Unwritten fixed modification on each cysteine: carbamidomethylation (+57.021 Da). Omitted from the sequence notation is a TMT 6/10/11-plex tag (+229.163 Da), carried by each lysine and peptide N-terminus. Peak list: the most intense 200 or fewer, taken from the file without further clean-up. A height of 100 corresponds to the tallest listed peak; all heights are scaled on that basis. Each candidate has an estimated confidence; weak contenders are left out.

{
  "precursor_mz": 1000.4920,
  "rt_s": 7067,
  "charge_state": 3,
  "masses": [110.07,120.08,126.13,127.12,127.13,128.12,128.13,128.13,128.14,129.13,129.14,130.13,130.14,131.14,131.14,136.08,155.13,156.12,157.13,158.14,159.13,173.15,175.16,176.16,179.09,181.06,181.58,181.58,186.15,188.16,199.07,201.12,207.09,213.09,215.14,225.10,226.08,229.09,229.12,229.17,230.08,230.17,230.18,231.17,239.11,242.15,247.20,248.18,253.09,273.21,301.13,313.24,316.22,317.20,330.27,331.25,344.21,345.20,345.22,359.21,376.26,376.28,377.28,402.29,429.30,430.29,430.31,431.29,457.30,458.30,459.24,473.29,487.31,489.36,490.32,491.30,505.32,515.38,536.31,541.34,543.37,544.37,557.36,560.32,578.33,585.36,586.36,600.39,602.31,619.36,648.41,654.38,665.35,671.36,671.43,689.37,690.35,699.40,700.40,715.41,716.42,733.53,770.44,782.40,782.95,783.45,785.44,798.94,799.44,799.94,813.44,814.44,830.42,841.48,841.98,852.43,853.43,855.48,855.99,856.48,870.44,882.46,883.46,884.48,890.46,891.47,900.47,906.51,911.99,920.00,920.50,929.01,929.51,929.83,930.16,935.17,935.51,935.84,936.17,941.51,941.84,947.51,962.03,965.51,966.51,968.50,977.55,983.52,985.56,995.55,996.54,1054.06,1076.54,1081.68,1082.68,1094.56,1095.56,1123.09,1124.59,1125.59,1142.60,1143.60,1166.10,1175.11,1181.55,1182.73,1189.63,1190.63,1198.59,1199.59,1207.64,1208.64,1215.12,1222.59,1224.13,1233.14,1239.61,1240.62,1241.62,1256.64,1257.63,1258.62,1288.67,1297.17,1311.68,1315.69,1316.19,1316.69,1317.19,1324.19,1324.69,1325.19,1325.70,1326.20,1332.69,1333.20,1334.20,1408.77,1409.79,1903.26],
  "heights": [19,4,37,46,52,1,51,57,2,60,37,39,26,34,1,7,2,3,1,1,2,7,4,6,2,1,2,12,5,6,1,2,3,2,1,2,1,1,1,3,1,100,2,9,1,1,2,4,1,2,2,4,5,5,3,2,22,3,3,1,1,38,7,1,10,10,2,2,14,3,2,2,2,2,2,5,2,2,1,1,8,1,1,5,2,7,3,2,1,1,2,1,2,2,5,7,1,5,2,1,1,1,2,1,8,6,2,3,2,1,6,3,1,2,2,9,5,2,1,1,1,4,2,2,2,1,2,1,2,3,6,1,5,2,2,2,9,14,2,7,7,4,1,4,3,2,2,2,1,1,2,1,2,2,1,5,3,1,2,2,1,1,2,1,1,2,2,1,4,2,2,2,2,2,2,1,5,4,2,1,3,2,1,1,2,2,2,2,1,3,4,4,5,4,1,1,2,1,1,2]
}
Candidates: {"NIQNNS[+79.9663]LEDKIEIYES[+79.9663]DK": "99%"}
Modified residues: phosphorylation on S6 and phosphorylation on S16; Chemical formula: C115[13C]12H208N27[15N]3O48P2; Theoretical neutral mass: 2998.4546 Da; Error: -0.1 ppm; Cleavages seen: 7 of 17; Residues the ladder does not order: S6-S16
Assignments: tag ion = 230.17 | tag reporter = 129.13 | tag reporter = 128.13 | tag reporter = 127.13 | tag reporter = 128.13 | tag reporter = 127.12 | tag reporter = 130.13 | y1 = 376.28 | tag reporter = 129.14 | tag reporter = 126.13 | tag reporter = 131.14 | tag reporter = 130.14 | b1 = 344.21 | b2 = 457.30 | a2 = 429.30 | tag ion isotope = 231.17 | y5-H3PO4 = 852.43 | y9-H3PO4++ = 782.95 | immonium Y = 136.08 | y1 isotope = 377.28 | b3 = 585.36 | y4-H3PO4 = 689.37 | b12-H3PO4++ isotope = 920.50 | b5 = 813.44 | y9-H3PO4++ isotope = 783.45 | b9-H3PO4 = 1239.61 | a1 = 316.22 | y3-H3PO4 = 560.32 | y5-H3PO4 isotope = 853.43 | b4 = 699.40 | y2 = 491.30 | y7-H3PO4 = 1094.56 | y6-H3PO4 = 965.51 | b9-H3PO4 isotope = 1240.62 | b6-H3PO4 = 882.46 | b12-H3PO4++ = 920.00 | b10-H3PO4++ = 798.94 | b1 isotope = 345.22 | b3 isotope = 586.36 | y6-H3PO4 isotope = 966.51 | y7-H3PO4 isotope = 1095.56 | b2 isotope = 458.30 | b5 isotope = 814.44 | y8-H3PO4 isotope = 1208.64 | b10-H3PO4++ isotope = 799.44 | b4 isotope = 700.40 | b6-H3PO4 isotope = 883.46 | y8-H3PO4 = 1207.64 | b8-H3PO4 isotope = 1125.59 | internal KIE = 600.39 | tag reporter = 128.14 | b9-H3PO4 2nd isotope = 1241.62 | b8-H3PO4 = 1124.59 | a2 isotope = 430.31 | y2-H2O = 473.29 | b11-H3PO4++ = 855.48 | b11-H3PO4++ isotope = 855.99 | tag reporter = 128.12 | tag reporter = 131.14 | b10-H3PO4++ 2nd isotope = 799.94 | internal LEDK = 715.41 | b7-H3PO4 = 995.55 | a3 = 557.36

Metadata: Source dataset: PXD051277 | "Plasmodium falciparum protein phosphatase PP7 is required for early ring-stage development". Sample organism: Plasmodium falciparum 3D7. The sample: strain: 3D7 DiCre PP7-HA:loxP; material: schizonts (saponin-lysed parasite pellet); medium: RPMI 1640 with Albumax II in human erythrocytes; extract: SMOAC phosphopeptide enrichment, basic reversed-phase fractionation; tmt channels: vehicle (DMSO) vs rapamycin-induced PP7 disruption, 5 each; fraction: fraction 4. Digest: trypsin. Acquired on Orbitrap Eclipse with HCD.